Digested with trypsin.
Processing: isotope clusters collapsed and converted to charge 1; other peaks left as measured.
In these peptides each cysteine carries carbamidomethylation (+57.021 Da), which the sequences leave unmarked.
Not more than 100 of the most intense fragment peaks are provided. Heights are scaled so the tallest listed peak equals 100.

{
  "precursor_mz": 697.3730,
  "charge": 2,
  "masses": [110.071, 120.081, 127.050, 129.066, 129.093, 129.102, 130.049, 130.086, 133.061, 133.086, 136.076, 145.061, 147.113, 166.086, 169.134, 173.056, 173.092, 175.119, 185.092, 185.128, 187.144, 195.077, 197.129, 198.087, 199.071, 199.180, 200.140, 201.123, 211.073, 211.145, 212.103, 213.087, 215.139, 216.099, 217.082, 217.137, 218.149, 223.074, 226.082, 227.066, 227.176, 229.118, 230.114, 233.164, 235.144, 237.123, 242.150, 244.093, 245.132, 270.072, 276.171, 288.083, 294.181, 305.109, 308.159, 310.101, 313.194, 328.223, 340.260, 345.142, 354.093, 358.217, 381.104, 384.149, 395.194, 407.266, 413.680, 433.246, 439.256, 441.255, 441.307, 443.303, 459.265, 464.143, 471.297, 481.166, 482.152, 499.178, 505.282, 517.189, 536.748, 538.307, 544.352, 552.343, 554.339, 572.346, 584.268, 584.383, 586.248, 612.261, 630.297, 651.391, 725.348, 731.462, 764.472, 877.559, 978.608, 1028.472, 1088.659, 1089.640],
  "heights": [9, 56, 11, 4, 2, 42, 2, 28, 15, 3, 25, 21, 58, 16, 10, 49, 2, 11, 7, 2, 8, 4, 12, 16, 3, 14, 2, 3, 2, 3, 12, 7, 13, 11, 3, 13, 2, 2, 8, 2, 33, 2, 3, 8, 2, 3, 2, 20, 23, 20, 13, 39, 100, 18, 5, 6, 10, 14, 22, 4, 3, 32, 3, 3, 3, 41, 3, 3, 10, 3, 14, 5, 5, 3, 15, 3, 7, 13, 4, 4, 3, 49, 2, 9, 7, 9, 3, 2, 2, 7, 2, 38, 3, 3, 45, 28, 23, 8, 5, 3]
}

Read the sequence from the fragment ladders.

Precursor: m/z 697.3730; charge: 2+; neutral mass: 1392.731 Da.

The y series is read from the C-terminus and starts from water plus a proton (19.018):
y1 147.113: +128.095 = K
y2 294.181: +147.068 = F
y3 407.266: +113.085 = L/I
y4 538.307: +131.041 = M
y5 651.391: +113.084 = L/I
y6 764.472: +113.081 = L/I
y7 877.559: +113.087 = L/I
y8 978.608: +101.049 = T
Subtracting the last y ion from MH+: 415.13 = an unread stretch

The b ladder begins at 1.007 (a proton) and is read from the N-terminus:
b2 173.056: +172.049 = a gap (could be D + G, in either order)
b3 288.083: +115.027 = D
b5 517.189: +229.106 = a gap (could be Q + T, in either order)

Across the two ladders, b 288.083 to the complement of y 978.608: 128.06 = Q

These singly charged ions give only part of the sequence: [gap 172.049]DQTLLLMLFK. Read L as L or I.

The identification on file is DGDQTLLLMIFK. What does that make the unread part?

172.049: DG, 172.048 by calculation
The peptide's calculated mass is 1392.732 Da.

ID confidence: secure
Peak labels:
* 147.113 = y1
* 294.181 = y2
* 407.266 = y3
* 538.307 = y4
* 651.391 = y5
* 764.472 = y6
* 877.559 = y7
* 978.608 = y8
* 173.056 = b2
* 288.083 = b3
* 517.189 = b5
* 129.102 = y1-18
* 130.086 = y1-17
* 276.171 = y2-18
* 1088.659 = y9-18
* 1089.640 = y9-17
* 270.072 = b3-18
* 499.178 = b5-18
* 612.261 = b6-18
* 725.348 = b7-18
* 145.061 = a2
* 187.144 = internal TL-28
* 197.129 = internal TL-18
* 199.180 = internal LL-28
* 212.103 = internal QT-18
* 215.139 = internal TL
* 216.099 = internal DQ-28
* 217.137 = internal LM-28
* 227.176 = internal LL
* 230.114 = internal QT
* 244.093 = internal DQ
* 245.132 = internal LM
* 328.223 = internal TLL
* 340.260 = internal LLL
* 345.142 = internal DQT
* 358.217 = internal LLM
* 441.307 = internal TLLL
* 471.297 = internal LLLM
* 505.282 = internal LMIF
* 120.081 = imm(F)